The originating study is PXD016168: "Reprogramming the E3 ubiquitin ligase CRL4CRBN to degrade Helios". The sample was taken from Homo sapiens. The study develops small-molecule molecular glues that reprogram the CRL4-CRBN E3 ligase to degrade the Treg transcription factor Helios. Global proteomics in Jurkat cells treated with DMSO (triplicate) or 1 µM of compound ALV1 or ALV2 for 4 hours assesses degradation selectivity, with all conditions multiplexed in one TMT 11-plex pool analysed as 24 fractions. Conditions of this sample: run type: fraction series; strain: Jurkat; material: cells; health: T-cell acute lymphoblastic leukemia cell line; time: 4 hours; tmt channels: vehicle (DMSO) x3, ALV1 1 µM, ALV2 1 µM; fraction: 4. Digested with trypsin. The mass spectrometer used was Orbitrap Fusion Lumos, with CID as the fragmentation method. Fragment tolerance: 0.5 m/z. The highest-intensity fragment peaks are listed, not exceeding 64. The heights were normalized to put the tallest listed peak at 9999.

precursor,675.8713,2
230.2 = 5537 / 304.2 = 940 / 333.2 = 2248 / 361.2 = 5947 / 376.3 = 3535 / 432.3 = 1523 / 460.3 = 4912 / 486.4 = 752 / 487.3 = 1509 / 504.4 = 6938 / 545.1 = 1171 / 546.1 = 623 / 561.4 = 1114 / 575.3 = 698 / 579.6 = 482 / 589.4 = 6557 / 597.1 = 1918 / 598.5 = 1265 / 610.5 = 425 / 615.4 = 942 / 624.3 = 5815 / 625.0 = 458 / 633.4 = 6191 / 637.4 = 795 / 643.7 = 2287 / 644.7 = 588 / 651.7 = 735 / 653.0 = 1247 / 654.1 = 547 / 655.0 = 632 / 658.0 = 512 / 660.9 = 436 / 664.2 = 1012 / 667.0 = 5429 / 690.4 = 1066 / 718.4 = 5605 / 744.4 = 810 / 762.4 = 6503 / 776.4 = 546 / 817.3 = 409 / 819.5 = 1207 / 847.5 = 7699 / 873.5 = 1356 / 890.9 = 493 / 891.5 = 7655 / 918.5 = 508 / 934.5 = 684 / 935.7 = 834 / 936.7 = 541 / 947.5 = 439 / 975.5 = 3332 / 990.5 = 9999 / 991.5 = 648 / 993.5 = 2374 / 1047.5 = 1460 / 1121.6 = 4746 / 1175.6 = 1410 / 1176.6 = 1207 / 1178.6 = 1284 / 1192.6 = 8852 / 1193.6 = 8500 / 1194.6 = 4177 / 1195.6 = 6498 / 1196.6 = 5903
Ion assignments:
y1 +K(tmt): 376.3
y2 +Q: 504.4
y3 +E: 633.4
y4 +E: 762.4
y5 +E: 891.5
y6 +V: 990.5
b1 +(tmt)-M: 361.2
b2 +V: 460.3
b3 +E: 589.4
b4 +E: 718.4
b5 +E: 847.5
b6 +Q: 975.5
y2-H2O: 486.4
y2-NH3: 487.3
y3-H2O: 615.4
y4-H2O: 744.4
y5-H2O: 873.5
a1: 333.2
a2: 432.3
a3: 561.4
a4: 690.4
a5: 819.5
a6: 947.5
precursor-H2O²⁺: 667.0
y6 13C: 991.5
Likeliest peptide: (tmt)-MVEEEQK(tmt) (confident, 99%)
Modified residues: a TMT 6/10/11-plex tag on the N-terminus and a TMT 6/10/11-plex tag on K7
Elemental formula: C52[13C]8H101N11[15N]2O19S
Calculated mass: 1349.7266 Da
Mass error: +1.0 ppm
Matched intensity: 54%
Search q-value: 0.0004
Source protein: Pericentriolar material 1 protein (PCM1, Q15154)
Location: 1985-1991
Observed mass: 1349.728 Da